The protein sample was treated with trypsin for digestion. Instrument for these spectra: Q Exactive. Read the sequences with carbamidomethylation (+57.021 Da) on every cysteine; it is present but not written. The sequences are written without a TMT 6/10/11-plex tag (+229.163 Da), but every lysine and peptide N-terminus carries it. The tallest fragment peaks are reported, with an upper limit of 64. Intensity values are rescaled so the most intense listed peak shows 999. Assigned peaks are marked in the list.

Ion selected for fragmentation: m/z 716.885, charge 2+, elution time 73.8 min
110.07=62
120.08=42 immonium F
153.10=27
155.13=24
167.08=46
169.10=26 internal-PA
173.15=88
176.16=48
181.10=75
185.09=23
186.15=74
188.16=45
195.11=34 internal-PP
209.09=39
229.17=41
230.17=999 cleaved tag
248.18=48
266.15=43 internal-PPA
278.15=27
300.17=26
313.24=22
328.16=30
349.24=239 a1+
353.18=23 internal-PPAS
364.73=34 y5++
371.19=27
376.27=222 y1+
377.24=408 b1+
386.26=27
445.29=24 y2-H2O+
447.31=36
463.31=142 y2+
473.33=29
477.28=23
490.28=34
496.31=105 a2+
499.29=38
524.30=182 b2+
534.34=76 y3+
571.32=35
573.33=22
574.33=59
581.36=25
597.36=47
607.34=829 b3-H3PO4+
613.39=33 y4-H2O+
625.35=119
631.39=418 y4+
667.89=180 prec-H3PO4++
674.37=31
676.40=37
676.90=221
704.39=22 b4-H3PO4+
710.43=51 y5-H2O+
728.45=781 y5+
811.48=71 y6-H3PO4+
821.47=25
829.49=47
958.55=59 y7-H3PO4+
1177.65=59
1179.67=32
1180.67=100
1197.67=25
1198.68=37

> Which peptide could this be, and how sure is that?
FFT[Phospho]PPASK
Conf.: 99%
Could also be: none close

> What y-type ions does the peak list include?
y1, y2, y3, y4 and y5.

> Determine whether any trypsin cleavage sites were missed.
None.

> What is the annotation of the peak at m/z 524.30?
The ion observed at m/z 524.30 is b2+. It represents the first 2 residues (FF), charge 1+.

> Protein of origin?
Protein virilizer homolog (VIRMA, Q69YN4), residues 1706 to 1713.